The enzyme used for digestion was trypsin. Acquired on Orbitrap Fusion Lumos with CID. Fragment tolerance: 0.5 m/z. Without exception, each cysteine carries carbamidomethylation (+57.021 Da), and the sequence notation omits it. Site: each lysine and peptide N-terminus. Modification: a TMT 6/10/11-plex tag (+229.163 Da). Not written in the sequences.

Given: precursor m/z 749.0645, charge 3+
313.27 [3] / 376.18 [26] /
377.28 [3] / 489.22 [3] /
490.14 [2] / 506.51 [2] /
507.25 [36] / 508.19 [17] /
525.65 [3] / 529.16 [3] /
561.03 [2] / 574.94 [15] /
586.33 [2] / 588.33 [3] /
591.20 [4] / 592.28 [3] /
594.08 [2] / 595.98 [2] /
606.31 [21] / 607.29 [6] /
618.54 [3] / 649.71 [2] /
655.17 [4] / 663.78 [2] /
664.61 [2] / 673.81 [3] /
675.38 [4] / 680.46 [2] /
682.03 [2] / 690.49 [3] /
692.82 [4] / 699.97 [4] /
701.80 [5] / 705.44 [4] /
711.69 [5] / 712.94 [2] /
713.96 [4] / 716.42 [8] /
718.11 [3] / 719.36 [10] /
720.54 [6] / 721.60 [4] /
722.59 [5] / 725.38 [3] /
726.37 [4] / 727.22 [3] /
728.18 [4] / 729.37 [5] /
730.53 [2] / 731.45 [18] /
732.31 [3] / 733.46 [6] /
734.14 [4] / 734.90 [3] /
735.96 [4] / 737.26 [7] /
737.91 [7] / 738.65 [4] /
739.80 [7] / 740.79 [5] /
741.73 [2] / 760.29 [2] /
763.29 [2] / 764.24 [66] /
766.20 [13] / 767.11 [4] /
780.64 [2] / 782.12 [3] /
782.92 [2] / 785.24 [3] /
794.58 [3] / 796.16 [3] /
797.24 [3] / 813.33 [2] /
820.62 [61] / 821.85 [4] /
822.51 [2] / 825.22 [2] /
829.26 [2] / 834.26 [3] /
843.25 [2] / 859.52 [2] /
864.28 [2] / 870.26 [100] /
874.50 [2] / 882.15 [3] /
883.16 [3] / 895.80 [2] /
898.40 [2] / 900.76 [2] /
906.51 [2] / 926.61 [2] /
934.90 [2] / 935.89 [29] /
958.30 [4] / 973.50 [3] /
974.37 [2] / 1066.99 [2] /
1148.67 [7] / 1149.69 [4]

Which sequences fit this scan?
1) EEFMPWVSQYLVMK [0.99]

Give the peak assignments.
870.26	b12++
764.24	b10++
820.62	b11++
507.25	y2
935.89	b13++
376.18	y1
606.31	y3
731.45	y10-H2O++
574.94	b7++
766.20	b4
719.36	y4
720.54	y4 isotope
767.11	b4 isotope
588.33	y3-H2O
377.28	y1 isotope

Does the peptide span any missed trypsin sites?
There are none.

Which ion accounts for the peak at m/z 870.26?
The signal at m/z 870.26 is annotated b12++: the first 12 residues (EEFMPWVSQYLV), charge 2+.

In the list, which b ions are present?
b4, b7, b10, b11, b12 and b13.